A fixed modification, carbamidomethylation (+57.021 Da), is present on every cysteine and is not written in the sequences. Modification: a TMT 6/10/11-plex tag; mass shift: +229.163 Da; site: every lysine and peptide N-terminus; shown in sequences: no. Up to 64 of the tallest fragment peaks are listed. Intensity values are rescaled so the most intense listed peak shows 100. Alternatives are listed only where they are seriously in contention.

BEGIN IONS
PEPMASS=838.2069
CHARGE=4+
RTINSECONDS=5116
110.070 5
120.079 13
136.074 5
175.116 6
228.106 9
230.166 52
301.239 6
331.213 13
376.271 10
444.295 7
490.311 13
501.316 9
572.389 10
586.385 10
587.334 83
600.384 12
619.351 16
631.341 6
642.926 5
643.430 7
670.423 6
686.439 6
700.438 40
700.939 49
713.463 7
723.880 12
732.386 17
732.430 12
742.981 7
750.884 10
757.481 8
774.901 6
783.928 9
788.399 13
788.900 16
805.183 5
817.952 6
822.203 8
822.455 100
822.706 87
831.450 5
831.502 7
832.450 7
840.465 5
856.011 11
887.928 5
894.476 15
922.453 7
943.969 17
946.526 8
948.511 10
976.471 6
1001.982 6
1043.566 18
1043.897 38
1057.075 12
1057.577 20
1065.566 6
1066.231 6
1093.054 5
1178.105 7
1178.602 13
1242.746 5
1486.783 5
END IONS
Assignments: 587.334 -> y8++, 230.166 -> cleaved tag, 700.939 -> b9++ M+1, 700.438 -> b9++, 788.900 -> y12++ M+1, 619.351 -> y3, 331.213 -> b1, 490.311 -> y2, 788.399 -> y12++, 600.384 -> b4, 723.880 -> y11++, 732.430 -> y4, 586.385 -> b7++, 572.389 -> a4, 376.271 -> y1, 501.316 -> b3, 946.526 -> y6, 822.203 -> parent-CH4SO++++, 643.430 -> b8++ M+1, 444.295 -> b2, 713.463 -> b5, 831.502 -> y5, 642.926 -> b8++
Top candidate: TIGVITKLDLM(+15.99)DEGTDARDVLENK (99%)
Mass error: -12.9 ppm | Neutral mass: 3348.798 Da

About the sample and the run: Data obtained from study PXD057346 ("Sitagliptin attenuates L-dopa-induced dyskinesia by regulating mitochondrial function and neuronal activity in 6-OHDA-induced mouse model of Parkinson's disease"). The specimen is from Mus musculus. Digestion: trypsin. For these measurements the instrument was Orbitrap Exploris 240 and fragmentation was done by HCD.